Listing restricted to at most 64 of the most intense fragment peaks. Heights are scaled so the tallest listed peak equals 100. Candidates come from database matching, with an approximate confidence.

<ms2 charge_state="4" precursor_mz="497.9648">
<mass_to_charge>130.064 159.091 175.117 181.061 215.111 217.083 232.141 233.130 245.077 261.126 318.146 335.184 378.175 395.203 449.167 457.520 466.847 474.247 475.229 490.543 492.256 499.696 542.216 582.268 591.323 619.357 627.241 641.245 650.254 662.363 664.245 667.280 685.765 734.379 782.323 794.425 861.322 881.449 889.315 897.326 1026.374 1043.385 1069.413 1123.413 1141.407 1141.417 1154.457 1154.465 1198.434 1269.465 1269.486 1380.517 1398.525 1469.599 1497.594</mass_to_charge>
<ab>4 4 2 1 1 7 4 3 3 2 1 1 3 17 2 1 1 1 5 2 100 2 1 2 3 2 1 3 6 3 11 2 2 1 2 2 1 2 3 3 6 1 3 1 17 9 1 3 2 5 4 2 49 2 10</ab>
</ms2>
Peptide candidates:
* DEDDEREHDWAVPYGR (confidence 0.99)
Mods: none; Molecular formula: C84H117N25O32; Theoretical neutral mass: 1987.8296 Da; Explained intensity: 79%; Backbone bonds with an ion: 10 of 15; Source protein: Amine oxidase (IL4I1, A0A8D0TQD1); Residues: 474-489; Species: Sus scrofa; Order taken from the database: D1-E2, D3-E7
Explained peaks: y4 492.256, b11 1398.525, y3 395.203, b9 1141.407, b10^2 664.245, b12 1497.594, a2 217.083, b8 1026.374, y4-NH3 475.229, imm(W) 159.091, y2 232.141, b2 245.077, internal PY-CO 233.130, b7 889.315, y3-NH3 378.175, y5 591.323, y6 662.363, b11-H2O 1380.517, y1 175.117, a12 1469.599, internal PY 261.126, y14^3 582.268, y4-H2O 474.247, b11^3 466.847, y2-NH3 215.111, internal PYG 318.146, a7 861.322, b9-H2O 1123.413

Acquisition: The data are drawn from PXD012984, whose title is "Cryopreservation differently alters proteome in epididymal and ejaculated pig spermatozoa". organism=Sus scrofa domesticus. The sample: material: spermatozoa. Digestion: trypsin. Acquisition was done on TripleTOF 5600.